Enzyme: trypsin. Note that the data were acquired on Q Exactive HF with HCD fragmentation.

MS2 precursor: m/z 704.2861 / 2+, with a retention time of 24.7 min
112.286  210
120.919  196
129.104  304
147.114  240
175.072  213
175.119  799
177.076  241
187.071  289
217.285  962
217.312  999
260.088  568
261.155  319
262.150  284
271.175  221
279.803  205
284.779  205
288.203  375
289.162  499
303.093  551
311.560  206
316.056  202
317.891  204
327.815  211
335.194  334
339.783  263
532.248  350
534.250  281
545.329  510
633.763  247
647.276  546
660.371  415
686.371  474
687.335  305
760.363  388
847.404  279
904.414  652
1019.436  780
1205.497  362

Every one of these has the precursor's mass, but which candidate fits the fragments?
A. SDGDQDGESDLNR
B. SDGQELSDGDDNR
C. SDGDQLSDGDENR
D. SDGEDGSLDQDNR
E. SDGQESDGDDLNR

Option D, SDGEDGSLDQDNR.

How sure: 0.99
Peaks accounted for: a2 = 175.072, y1 = 175.119, b3 = 260.088, y2 = 289.162, y4 = 532.248, y5 = 647.276, y6 = 760.363, y8 = 904.414, y9 = 1019.436, y11 = 1205.497